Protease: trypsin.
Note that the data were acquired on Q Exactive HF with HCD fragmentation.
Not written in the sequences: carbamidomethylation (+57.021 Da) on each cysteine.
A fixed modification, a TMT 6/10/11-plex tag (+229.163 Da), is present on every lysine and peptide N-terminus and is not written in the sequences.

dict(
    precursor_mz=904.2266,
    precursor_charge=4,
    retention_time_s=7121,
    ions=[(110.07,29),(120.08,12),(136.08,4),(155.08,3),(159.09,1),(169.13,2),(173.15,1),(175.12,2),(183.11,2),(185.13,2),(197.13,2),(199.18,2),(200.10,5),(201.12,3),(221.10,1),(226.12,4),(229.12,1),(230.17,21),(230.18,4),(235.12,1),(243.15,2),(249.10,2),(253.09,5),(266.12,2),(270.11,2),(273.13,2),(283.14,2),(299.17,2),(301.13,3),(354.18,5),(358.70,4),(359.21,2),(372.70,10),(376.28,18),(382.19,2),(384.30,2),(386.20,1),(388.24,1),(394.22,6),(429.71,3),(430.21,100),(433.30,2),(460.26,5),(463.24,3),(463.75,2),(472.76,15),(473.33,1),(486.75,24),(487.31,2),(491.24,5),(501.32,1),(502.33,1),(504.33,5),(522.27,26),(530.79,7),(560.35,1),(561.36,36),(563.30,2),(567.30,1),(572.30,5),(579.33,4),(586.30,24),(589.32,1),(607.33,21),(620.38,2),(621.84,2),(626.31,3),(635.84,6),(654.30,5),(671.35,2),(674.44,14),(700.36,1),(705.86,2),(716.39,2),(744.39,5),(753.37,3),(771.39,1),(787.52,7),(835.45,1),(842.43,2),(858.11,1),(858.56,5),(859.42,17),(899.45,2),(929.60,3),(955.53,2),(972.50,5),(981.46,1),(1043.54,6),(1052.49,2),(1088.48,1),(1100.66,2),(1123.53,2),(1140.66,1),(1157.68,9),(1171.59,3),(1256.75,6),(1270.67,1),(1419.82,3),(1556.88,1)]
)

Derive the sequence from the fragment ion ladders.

The precursor appears at m/z 904.2266 with charge 4+; its neutral mass is 3612.877 Da.

Reading the y ions from the C-terminus, with water plus a proton (19.018) as the start:
y1 376.28: +357.26 = K(+229.16)
y2 504.33: +128.05 = Q
y3 561.36: +57.03 = G
y4 674.44: +113.08 = L/I
y5 787.52: +113.08 = L/I
y6 858.56: +71.04 = A
y7 929.60: +71.04 = A
y9 1100.66: +171.06 = tentatively G + N, order unknown
y10 1157.68: +57.02 = G
y11 1256.75: +99.07 = V
y12 1419.82: +163.07 = Y
y13 1556.88: +137.06 = H
Interval from the last y ion to the full peptide (MH+): 2057.00 = a gap of unknown composition

Reading from the N-terminal end, the b series starts at a proton (1.007):
b1 359.21: +358.20 = E with the terminal +229.16
b2 460.26: +101.05 = T
b3 607.33: +147.07 = F
b4 744.39: +137.06 = H
b5 859.42: +115.03 = D
b6 972.50: +113.08 = L/I
b7 1043.54: +71.04 = A
b8 1171.59: +128.05 = Q
b9 1270.67: +99.08 = V

The complement of y 1556.88 lies 787.34 from b 1270.67: a gap of unknown composition

The steps fix ETFHDLAQV<787.34>HYVG<171.06>AALLGQK, where a mass stands for residues that they leave open. L stands for leucine or isoleucine, which have the same mass.

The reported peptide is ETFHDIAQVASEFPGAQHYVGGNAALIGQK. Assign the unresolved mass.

ASEFPGAQ accounts for the 787.34 gap (calc. 787.350).
GN accounts for the 171.06 gap (calc. 171.064).
The whole peptide comes to 3612.873 Da, against 3612.877 measured.

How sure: confident
Ion assignments:
- 110.07: imm(H)
- 120.08: imm(F)
- 136.08: imm(Y)
- 155.08: internal PG
- 185.13: internal IA
- 200.10: internal AQ
- 201.12: internal DI-28
- 226.12: internal PGA
- 229.12: internal DI
- 230.17: whole tag
- 253.09: internal HD
- 266.12: internal QH
- 273.13: internal HY-28
- 299.17: internal AQV
- 301.13: internal HY
- 354.18: internal PGAQ
- 359.21: b1
- 372.70: b4^2
- 376.28: y1
- 430.21: b5^2
- 460.26: b2
- 486.75: b6^2
- 487.31: y2-17
- 491.24: internal PGAQH
- 504.33: y2
- 522.27: b7^2
- 561.36: y3
- 586.30: b8^2
- 589.32: b3-18
- 607.33: b3
- 635.84: b9^2
- 654.30: internal PGAQHY
- 671.35: b10^2
- 674.44: y4
- 705.86: b11-18^2
- 716.39: a4
- 744.39: b4
- 787.52: y5
- 858.56: y6
- 859.42: b5
- 929.60: y7
- 955.53: y17^2
- 972.50: b6
- 1043.54: b7
- 1100.66: y9
- 1140.66: y10-17
- 1157.68: y10
- 1171.59: b8
- 1256.75: y11
- 1270.67: b9
- 1419.82: y12
- 1556.88: y13